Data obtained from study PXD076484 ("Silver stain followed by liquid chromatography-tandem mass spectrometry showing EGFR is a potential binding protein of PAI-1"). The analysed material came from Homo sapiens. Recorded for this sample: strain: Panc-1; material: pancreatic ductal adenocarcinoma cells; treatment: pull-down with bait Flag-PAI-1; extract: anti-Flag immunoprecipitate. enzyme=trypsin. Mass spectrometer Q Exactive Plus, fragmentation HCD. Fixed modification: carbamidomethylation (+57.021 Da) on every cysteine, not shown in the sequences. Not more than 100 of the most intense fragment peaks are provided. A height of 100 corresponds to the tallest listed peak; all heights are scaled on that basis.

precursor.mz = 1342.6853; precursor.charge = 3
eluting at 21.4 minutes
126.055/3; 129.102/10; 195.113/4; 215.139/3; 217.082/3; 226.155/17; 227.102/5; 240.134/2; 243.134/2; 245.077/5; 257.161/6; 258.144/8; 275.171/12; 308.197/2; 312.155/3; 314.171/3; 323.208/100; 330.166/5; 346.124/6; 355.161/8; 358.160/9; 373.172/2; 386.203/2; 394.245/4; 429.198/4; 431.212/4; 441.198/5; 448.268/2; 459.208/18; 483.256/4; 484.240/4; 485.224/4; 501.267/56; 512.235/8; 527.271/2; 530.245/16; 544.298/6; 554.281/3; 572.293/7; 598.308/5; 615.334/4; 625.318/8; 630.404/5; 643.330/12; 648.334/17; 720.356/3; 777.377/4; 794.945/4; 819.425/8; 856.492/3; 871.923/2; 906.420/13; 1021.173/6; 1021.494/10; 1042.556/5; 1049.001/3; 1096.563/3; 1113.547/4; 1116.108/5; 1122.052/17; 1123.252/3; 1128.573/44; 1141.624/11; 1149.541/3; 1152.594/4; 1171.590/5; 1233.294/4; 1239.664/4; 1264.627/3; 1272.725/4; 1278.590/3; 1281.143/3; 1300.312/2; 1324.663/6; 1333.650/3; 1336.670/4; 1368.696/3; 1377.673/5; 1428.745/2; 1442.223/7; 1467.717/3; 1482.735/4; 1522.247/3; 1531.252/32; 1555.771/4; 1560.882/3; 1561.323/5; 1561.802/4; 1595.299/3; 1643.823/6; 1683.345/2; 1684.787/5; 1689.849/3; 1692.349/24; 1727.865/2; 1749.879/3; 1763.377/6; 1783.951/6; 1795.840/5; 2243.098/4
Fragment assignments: 275.171 is y(2), 501.267 is y(4), 648.334 is y(5), 777.377 is y(6), 906.420 is y(7), 1149.541 is y(9), 1278.590 is y(10), 1795.840 is y(15), 2243.098 is y(19), 1122.052 is y(19)^2, 1171.590 is y(20)^2, 1264.627 is y(22)^2, 1377.673 is y(24)^2, 1482.735 is y(26)^2, 1531.252 is y(27)^2, 1595.299 is y(28)^2, 1643.823 is y(29)^2, 1692.349 is y(30)^2, 1727.865 is y(31)^2, 215.139 is b(2), 330.166 is b(3), 459.208 is b(4), 572.293 is b(5), 643.330 is b(6), 1272.725 is b(12), 1783.951 is b(17), 1116.108 is b(21)^2, 1689.849 is b(31)^2, 1763.377 is b(32)^2, 129.102 is y(1)-18, 257.161 is y(2)-18, 258.144 is y(2)-17, 386.203 is y(3)-18, 483.256 is y(4)-18, 484.240 is y(4)-17, 1113.547 is y(19)-17^2, 1522.247 is y(27)-18^2, 1683.345 is y(30)-18^2, 312.155 is b(3)-18, 441.198 is b(4)-18, 554.281 is b(5)-18, 625.318 is b(6)-18, 819.425 is b(8)-18, 1141.624 is b(11)-18, 431.212 is a(4), 544.298 is a(5), 615.334 is a(6), 1336.670 is prec-18^3, 195.113 is int PP, 217.082 is int TD, 226.155 is int PK, 227.102 is int PE, 243.134 is int EL, 245.077 is int DE, 308.197 is int PPL, 314.171 is int ELA, 323.208 is int PPK, 346.124 is int TDE, 355.161 is int PEQ, 358.160 is int DEL, 373.172 is int EKD, 394.245 is int APPK, 429.198 is int DELA, 448.268 is int PPPR, 512.235 is int PEGEV
Proposed sequence: LTDELAPPKPPLPEGEVPPPRPPPPEEKDEEFPEQK (confident, 99%)
Modified residues: none; Chemical formula: C183H281N43O59; Calculated mass: 4025.0310 Da; Intensity explained: 75%; Bond coverage: 21 of 35; Protein: Vinculin (VCL, P18206); Stretches of unproven order: L1-T2, P11-L12, P13-E14, G15-E16, P18-R21, P22-E26, K28-D29, P33-E34, Q35-K36